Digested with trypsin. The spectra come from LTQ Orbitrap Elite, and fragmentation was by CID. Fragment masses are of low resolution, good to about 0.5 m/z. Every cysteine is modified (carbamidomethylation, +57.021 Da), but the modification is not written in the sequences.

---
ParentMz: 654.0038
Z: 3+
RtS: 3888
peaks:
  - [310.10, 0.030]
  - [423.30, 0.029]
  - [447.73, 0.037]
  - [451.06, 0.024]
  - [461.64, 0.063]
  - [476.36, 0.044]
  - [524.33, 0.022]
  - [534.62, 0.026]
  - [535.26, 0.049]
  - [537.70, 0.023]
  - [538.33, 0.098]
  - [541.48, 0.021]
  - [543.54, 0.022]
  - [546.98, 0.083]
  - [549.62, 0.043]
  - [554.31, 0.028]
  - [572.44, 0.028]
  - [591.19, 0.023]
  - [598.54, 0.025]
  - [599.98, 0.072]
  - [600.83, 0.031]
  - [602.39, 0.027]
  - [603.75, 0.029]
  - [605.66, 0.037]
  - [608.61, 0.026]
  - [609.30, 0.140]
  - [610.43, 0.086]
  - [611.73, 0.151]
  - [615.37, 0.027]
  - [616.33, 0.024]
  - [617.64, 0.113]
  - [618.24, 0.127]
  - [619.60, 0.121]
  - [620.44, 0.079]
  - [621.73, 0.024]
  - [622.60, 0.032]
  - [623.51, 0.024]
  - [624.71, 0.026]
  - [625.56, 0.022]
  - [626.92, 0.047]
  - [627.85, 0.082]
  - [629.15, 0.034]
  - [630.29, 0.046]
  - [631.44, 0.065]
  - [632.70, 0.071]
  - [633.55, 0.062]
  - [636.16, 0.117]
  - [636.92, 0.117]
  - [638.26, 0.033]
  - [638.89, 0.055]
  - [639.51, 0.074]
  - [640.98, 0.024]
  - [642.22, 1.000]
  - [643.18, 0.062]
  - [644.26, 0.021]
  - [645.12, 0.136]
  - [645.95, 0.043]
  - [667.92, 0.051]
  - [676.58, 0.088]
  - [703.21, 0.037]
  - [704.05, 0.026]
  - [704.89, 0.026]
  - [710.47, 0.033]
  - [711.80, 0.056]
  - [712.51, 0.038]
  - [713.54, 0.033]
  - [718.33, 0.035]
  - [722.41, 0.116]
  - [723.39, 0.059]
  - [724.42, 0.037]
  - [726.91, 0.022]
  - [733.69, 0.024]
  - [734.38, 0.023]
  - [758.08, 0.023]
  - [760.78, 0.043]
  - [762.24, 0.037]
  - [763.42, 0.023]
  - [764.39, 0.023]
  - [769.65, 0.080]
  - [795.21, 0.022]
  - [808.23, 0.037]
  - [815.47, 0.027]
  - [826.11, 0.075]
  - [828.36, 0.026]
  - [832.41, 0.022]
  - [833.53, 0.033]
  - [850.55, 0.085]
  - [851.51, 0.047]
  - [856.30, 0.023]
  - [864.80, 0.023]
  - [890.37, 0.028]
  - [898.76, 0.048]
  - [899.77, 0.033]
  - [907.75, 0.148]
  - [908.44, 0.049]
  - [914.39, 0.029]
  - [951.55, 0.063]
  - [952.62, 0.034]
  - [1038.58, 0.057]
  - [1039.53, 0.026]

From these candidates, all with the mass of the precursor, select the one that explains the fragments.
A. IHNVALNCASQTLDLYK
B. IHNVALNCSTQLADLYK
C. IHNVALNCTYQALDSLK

B, peptide IHNVALNCSTQLADLYK. Matches among the b and y ions: 13 for A, 20 for B and 9 for C.

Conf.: 0.99
Assigned peaks: 907.75 is b(16)²⁺, 609.30 is y(5), 619.60 is b(11)²⁺, 722.41 is y(6), 538.33 is y(4), 676.58 is b(12)²⁺, 850.55 is y(7), 546.98 is b(10)-H2O²⁺, 951.55 is y(8), 723.39 is y(6) isotope, 1038.58 is y(9), 535.26 is b(5), 851.51 is y(7) isotope, 952.62 is y(8) isotope, 310.10 is y(2), 423.30 is y(3), 1039.53 is y(9) isotope